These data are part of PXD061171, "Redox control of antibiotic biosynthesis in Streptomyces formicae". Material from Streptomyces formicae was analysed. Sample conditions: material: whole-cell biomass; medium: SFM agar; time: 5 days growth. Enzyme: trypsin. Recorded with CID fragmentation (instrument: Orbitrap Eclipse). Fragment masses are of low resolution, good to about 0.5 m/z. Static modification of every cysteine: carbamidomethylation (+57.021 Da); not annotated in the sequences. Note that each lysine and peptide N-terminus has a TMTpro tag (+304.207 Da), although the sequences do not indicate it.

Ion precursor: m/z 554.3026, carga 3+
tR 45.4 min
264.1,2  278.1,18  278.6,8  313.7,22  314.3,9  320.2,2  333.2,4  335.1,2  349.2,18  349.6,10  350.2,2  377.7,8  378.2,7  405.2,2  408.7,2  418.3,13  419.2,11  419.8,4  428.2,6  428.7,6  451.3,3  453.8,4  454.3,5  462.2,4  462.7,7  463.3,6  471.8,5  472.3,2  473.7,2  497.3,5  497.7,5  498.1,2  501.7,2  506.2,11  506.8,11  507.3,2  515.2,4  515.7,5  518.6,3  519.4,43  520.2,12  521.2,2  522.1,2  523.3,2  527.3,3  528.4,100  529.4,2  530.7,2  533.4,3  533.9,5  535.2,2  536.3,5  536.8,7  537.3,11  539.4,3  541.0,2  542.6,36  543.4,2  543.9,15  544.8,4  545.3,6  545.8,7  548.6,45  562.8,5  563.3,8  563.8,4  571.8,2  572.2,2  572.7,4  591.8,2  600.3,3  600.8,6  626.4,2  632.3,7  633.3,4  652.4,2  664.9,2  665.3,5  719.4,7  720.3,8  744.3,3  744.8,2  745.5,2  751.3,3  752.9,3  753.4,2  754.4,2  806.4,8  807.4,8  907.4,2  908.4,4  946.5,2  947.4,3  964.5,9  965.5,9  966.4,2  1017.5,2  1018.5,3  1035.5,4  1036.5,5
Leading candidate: LHAAGTSSLGEGTR (prob. 99%)
Mods: only the fixed ones
Formula: C63[13C]7H118N20[15N]2O24
Calculated mass: 1659.8865 Da
Error: -0.3 ppm
Intensity explained: 36%
Cleavages seen: 11 of 13
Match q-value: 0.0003
Ions assigned: 333.2 -> y3; 462.2 -> y4; 519.4 -> y5; 632.3 -> y6; 719.4 -> y7; 806.4 -> y8; 907.4 -> y9; 454.3 -> y9++; 964.5 -> y10; 1035.5 -> y11; 418.3 -> b1; 278.1 -> b2++; 313.7 -> b3++; 349.2 -> b4++; 377.7 -> b5++; 537.3 -> b2-H2O; 506.2 -> b8-H2O++; 548.6 -> precursor-H2O+++; 520.2 -> y5 isotope; 633.3 -> y6 isotope